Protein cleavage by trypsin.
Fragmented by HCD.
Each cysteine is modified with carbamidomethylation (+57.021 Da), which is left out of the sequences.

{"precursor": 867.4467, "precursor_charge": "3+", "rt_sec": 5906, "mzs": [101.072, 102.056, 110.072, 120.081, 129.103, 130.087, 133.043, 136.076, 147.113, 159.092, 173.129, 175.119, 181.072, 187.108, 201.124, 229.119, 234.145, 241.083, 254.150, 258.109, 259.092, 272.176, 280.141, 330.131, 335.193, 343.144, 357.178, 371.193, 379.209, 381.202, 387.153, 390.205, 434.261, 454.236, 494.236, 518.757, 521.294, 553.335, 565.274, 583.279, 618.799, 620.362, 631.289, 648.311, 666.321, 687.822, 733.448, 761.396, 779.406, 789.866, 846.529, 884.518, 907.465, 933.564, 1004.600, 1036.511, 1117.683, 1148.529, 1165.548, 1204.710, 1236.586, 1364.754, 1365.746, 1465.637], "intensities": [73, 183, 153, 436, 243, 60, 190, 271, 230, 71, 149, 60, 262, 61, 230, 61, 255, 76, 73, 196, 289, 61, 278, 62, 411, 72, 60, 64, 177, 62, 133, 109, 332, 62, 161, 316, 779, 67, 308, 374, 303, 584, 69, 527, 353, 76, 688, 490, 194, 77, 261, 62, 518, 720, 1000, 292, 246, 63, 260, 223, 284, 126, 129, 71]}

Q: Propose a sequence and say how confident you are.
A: [Carbamyl]-HVVDATLQEEACSLASLLVSVTSK
Chance of being right: 0.99

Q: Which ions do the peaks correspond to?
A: [(101.07, "immonium Q"), (102.06, "immonium E"), (110.07, "immonium H"), (129.10, "y1-18"), (130.09, "y1-17"), (133.04, "immonium C(cam)"), (147.11, "y1"), (159.09, "y3-18^2"), (173.13, "int SL-28"), (181.07, "b1"), (187.11, "int VS"), (201.12, "int SL"), (234.15, "y2"), (241.08, "int EE-18"), (258.11, "int QE"), (259.09, "int EE"), (280.14, "b2"), (330.13, "int EEA"), (335.19, "y3"), (371.19, "int LQE"), (379.21, "b3"), (381.20, "b7-18^2"), (387.15, "int QEE"), (390.21, "b7^2"), (434.26, "y4"), (454.24, "b8^2"), (494.24, "b4"), (518.76, "b9^2"), (521.29, "y5"), (565.27, "b5"), (583.28, "b10^2"), (618.80, "b11^2"), (620.36, "y6"), (648.31, "b6-18"), (666.32, "b6"), (733.45, "y7"), (761.40, "b7-18"), (779.41, "b7"), (789.87, "b14-18^2"), (846.53, "y8"), (907.47, "b8"), (933.56, "y9"), (1004.60, "y10"), (1036.51, "b9"), (1117.68, "y11"), (1148.53, "b10-17"), (1165.55, "b10"), (1204.71, "y12"), (1236.59, "b11"), (1364.75, "y13"), (1365.75, "y13+i"), (1465.64, "b13-18")]